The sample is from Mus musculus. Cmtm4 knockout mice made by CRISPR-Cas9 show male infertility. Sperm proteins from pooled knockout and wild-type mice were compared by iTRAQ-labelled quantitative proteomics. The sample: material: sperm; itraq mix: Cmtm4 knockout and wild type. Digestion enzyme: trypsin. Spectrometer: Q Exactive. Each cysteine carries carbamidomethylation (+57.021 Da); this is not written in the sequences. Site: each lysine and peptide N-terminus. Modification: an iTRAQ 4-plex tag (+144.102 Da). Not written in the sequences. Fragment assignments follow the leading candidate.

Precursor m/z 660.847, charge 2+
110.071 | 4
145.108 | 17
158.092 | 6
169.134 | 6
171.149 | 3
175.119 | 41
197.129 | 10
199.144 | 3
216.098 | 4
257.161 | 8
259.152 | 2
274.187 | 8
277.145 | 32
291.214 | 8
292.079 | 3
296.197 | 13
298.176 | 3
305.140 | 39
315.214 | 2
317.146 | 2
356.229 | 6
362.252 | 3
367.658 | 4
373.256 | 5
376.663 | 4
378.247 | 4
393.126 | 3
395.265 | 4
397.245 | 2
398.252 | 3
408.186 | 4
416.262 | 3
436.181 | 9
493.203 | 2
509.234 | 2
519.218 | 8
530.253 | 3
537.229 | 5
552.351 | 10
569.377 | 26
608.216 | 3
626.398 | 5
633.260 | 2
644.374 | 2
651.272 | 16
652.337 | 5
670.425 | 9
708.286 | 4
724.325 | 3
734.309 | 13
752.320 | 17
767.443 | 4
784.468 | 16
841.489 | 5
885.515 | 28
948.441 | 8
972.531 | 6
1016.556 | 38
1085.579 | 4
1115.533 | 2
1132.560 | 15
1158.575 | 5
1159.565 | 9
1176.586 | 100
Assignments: 145.108 intact tag, 158.092 y1-NH3, 169.134 internal PV-CO, 171.149 internal VV-CO, 175.119 y1, 197.129 internal PV, 199.144 internal VV, 216.098 internal TN, 257.161 y2-NH3, 274.187 y2, 277.145 a1, 296.197 internal PVV, 298.176 internal TPV, 305.140 b1, 317.146 internal TNT, 356.229 y3-NH3, 373.256 y3, 395.265 internal PVVV, 397.245 internal TPVV, 408.186 a2, 436.181 b2, 509.234 a3, 519.218 b3-H2O, 537.229 b3, 552.351 y5-NH3, 569.377 y5, 633.260 b4-H2O, 651.272 b4, 652.337 precursor-NH3²⁺, 670.425 y6, 724.325 a5, 734.309 b5-H2O, 752.320 b5, 767.443 y7-NH3, 784.468 y7, 885.515 y8, 948.441 b7, 1016.556 y9
ID: CMTNTPVVVR - very strong
Mods: only the fixed ones; Molecular formula: C52[13C]3H97N16[15N]O16S2; Monoisotopic mass: 1319.6812 Da; Matched intensity: 67%; Cleavages seen: 8 of 9; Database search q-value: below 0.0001